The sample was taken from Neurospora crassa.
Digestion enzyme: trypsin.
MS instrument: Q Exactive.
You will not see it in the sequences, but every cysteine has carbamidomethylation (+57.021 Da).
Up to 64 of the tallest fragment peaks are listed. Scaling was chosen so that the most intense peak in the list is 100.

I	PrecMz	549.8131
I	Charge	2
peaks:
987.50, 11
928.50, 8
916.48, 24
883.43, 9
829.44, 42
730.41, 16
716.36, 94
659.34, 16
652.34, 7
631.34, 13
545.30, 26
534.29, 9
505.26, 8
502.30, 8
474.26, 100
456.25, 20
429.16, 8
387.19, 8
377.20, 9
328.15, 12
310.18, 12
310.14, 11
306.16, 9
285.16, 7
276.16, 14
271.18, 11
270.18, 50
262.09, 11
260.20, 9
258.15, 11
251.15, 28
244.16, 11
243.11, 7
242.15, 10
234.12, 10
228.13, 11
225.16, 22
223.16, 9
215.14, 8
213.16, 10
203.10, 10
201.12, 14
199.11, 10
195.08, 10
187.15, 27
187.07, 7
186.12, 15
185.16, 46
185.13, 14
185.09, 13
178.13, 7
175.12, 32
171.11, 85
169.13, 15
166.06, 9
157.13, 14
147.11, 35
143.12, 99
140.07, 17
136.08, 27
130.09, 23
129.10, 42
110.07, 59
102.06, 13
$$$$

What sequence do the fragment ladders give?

Precursor m/z = 549.8131, charge = 2+, neutral mass = 1097.612 Da.

The y ladder begins at 19.018 (water plus a proton) and is read from the C-terminus:
y1 147.11: +128.09 = K
y2 276.16: +129.05 = E
y3 377.20: +101.04 = T
y4 474.26: +97.06 = P
y5 545.30: +71.04 = A
y6 659.34: +114.04 = N
y7 716.36: +57.02 = G
y8 829.44: +113.08 = L/I
What remains between the final y ion and the whole peptide (MH+)? 269.18 = possibly L/I + R

The b ions, taken from the N-terminus, build up from a proton (1.007):
b2 171.11: +170.10 = possibly A + V, or G + L/I
b3 270.18: +99.07 = V

The steps fix [gap 170.10]VLGNAPTEK, where a mass stands for residues that they leave open. L stands for leucine or isoleucine, which have the same mass.

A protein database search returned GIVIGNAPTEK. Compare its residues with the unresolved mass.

GI weighs 170.106, for the gap of 170.10.
Peptide mass: 1097.608 Da (calculated).

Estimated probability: 99%
Peaks accounted for: y(4) at 474.26 | a(2) at 143.12 | y(7) at 716.36 | b(2) at 171.11 | b(3) at 270.18 | IV-CO internal at 185.16 | y(1)-H2O at 129.10 | y(8) at 829.44 | y(1) at 147.11 | y(5) at 545.30 | y(1)-NH3 at 130.09 | y(4)-H2O at 456.25 | y(6) at 659.34 | y(2) at 276.16 | Imm-E at 102.06 | PTE internal at 328.15 | y(2)-H2O at 258.15 | PTE-H2O internal at 310.14 | IV internal at 213.16 | PT internal at 199.11 | y(3) at 377.20 | GNA internal at 243.11 | IGN internal at 285.16